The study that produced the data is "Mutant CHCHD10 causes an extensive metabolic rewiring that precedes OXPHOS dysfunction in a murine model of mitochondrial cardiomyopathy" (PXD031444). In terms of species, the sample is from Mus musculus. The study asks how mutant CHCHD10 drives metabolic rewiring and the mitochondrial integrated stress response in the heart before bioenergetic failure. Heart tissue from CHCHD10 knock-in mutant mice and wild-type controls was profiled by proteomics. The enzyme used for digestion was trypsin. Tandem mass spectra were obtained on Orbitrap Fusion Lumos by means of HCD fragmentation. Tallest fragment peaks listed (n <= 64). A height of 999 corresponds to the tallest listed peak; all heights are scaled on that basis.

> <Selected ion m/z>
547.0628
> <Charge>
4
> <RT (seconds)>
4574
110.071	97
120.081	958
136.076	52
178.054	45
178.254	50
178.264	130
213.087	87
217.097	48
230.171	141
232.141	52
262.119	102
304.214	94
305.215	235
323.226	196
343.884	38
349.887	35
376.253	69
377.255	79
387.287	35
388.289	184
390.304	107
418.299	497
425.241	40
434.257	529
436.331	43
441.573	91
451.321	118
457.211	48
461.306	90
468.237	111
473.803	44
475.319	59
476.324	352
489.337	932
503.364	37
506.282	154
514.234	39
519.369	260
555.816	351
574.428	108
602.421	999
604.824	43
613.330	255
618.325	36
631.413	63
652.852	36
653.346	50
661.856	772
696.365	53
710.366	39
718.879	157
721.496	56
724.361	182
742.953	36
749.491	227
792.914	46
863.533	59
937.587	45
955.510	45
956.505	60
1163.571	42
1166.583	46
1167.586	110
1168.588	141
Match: [TMTpro]-LALFNPDVSW[Oxidation]DRK[TMTpro]
Confidence: moderate
Interpreted peaks:
120.081 → imm F
213.087 → int(PD)
262.119 → int(FN)
304.214 → y2++
305.215 → intact tag
390.304 → a1+
418.299 → b1+
441.573 → y8+++
451.321 → y1+
489.337 → b2+
506.282 → y5++
555.816 → y6++
574.428 → a3+
602.421 → b3+
613.330 → y7++
652.852 → y8-H2O++
653.346 → y8-NH3++
661.856 → y8++
710.366 → y9-NH3++
718.879 → y9++
721.496 → a4+
749.491 → b4+
863.533 → b5+